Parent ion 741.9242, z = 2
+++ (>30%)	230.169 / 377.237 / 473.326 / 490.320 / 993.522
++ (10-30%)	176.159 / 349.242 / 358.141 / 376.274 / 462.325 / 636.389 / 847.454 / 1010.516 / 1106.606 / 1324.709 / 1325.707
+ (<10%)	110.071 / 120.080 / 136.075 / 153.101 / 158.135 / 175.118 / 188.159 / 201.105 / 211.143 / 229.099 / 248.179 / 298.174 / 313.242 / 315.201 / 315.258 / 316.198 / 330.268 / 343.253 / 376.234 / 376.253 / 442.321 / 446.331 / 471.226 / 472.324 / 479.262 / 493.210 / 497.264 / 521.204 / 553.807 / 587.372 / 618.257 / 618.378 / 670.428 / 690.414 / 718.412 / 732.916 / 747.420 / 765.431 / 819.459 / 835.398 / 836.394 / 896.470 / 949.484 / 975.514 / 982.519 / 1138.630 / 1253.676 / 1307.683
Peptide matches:
1) [TMT6plex]-FLPMEYPK[TMT6plex] [0.99]
Modified residues: a TMT 6/10/11-plex tag on the N-terminus and a TMT 6/10/11-plex tag on K8 | Elemental formula: C66[13C]8H113N11[15N]2O16S | Precursor error: -1.3 ppm | Intensity explained: 83% | Cleavages seen: 7 of 7 | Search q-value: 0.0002 | Protein match: Propionyl-CoA carboxylase alpha chain, mitochondrial (NEMVEDRAFT_v1g171935, A7SLP5) | Protein positions: 479-486 | Protein's organism: Nematostella vectensis | Neutral mass: 1481.834 Da
Annotation: y1 (376.274) | y2 (473.326) | y3 (636.389) | y4 (765.431) | y5 (896.470) | y6 (993.522) | y6++ (497.264) | y7 (1106.606) | y7++ (553.807) | b1 (377.237) | b2 (490.320) | b3 (587.372) | b4 (718.412) | b5 (847.454) | b6 (1010.516) | y3-H2O (618.378) | y4-H2O (747.420) | y6-H2O (975.514) | a1 (349.242) | a2 (462.325) | a4 (690.414) | a5 (819.459) | a6 (982.519) | precursor-H2O++ (732.916) | int PM-CO (201.105) | int LP (211.143) | int PM (229.099) | int PME (358.141) | int LPME (471.226) | int PMEY (521.204) | int PMEYP (618.257) | immonium F (120.080) | immonium Y (136.075) | tag ion (230.169)

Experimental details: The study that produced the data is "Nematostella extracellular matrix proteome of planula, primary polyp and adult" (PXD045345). The sample under study is from Nematostella vectensis. Recorded for this sample: material: decellularized mesoglea (extracellular matrix). The peptides result from digestion with trypsin. Analysis was carried out on Q Exactive.